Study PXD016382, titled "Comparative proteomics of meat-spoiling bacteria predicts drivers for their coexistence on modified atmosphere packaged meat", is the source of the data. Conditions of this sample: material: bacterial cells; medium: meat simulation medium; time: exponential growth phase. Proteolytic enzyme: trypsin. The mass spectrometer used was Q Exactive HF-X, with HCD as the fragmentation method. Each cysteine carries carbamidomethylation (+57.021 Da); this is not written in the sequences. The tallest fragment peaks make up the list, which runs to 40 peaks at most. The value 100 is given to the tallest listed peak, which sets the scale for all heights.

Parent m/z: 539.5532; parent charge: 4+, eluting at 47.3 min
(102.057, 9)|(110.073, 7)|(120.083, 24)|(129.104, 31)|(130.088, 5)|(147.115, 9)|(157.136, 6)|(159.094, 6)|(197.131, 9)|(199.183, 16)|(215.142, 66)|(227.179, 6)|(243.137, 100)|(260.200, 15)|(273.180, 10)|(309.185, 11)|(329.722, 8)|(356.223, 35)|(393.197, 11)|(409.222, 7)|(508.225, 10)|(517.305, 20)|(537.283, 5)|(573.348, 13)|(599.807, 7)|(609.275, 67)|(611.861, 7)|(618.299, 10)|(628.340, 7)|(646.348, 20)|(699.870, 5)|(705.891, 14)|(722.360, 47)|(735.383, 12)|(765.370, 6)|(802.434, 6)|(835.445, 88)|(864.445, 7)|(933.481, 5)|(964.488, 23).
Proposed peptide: FTKPVIASLHQMGVEGAELK (0.99)
Modified residues: none; Formula: C97H159N25O28S; Monoisotopic mass: 2154.1507 Da; Precursor error: +15.3 ppm; Bond coverage: 11 of 19; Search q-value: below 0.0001
Interpreted peaks:
| m/z | ion |
|---|---|
| 102.057 | imm E |
| 110.073 | imm H |
| 120.083 | imm F |
| 129.104 | y1-H2O |
| 130.088 | y1-NH3 |
| 147.115 | y1 |
| 260.200 | y2 |
| 409.222 | int ASLH |
| 517.305 | y5 |
| 573.348 | b5 |
| 599.807 | y11++ |
| 611.861 | b11++ |
| 628.340 | y6-H2O |
| 646.348 | y6 |
| 699.870 | y13++ |
| 705.891 | b13++ |
| 735.383 | y14++ |
| 802.434 | y8 |
| 933.481 | y9 |